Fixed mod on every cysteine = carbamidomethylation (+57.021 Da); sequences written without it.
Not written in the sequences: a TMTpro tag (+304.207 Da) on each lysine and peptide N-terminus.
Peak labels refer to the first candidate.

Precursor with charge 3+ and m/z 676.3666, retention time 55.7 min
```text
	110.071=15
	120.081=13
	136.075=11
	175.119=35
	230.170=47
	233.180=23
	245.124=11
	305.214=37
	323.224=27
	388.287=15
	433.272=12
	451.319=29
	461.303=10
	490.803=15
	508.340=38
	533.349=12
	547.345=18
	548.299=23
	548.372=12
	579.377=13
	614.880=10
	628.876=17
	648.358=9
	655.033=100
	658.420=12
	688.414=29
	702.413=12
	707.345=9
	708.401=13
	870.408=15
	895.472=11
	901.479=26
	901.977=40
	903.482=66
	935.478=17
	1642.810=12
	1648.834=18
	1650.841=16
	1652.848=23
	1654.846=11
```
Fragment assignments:
m/z 175.119: y1
m/z 433.272: b1
m/z 548.299: b2
m/z 490.803: b3^2+
m/z 547.345: b4^2+
m/z 628.876: b5^2+
m/z 702.413: b6^2+
m/z 245.124: y2-NH3
m/z 707.345: y7-CH4SO
m/z 870.408: y8-CH4SO
m/z 655.033: precursor-CH4SO^3+
m/z 120.081: immonium F
m/z 136.075: immonium Y
m/z 305.214: cleaved tag
Candidate: QDKIYFM[Oxidation]AGSSR (0.99)
Modified residues: oxidation on M7; Formula: C77[13C]14H145N19[15N]4O26S; Calculated monoisotopic mass: 2026.0803 Da; Precursor mass error: -1.1 ppm; Source protein: Endoplasmin (HSP90B1, P14625); Location: 535-546; Organism: Homo sapiens; Neutral mass: 2026.078 Da

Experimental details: Sample organism: Homo sapiens. The peptides come from proteins digested with trypsin. The peptide ions were fragmented by HCD; the mass spectrometer was Orbitrap Exploris 480.